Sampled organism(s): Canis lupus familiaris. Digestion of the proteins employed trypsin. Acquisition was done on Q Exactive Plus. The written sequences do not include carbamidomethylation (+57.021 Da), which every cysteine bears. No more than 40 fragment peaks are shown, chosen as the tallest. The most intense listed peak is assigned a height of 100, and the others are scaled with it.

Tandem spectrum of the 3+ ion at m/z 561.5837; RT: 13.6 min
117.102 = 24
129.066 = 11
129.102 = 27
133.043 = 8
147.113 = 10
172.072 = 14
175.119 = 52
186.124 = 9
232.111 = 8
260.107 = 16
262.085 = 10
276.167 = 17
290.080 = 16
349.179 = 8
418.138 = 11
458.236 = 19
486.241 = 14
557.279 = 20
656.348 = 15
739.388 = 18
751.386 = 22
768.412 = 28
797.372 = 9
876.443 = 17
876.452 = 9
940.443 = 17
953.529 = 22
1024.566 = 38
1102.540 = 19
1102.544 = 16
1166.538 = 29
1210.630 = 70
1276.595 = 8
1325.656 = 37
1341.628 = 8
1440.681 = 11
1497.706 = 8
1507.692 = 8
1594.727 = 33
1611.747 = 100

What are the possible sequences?
VCEQPEHM[+15.9949]VAHSSR - 99%

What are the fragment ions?
m/z 133.04: immonium C(cam)
m/z 175.12: y1
m/z 232.11: a2
m/z 260.11: b2
m/z 349.18: y3
m/z 418.14: int(CEQ)
m/z 486.24: y4
m/z 557.28: y5
m/z 656.35: y6
m/z 739.39: y7-CH4SO
m/z 876.44: y8-CH4SO
m/z 940.44: y8
m/z 1102.54: y10-CH4SO
m/z 1166.54: y10
m/z 1276.60: y11-H2O

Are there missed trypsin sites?
There are none.

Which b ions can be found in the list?
b2.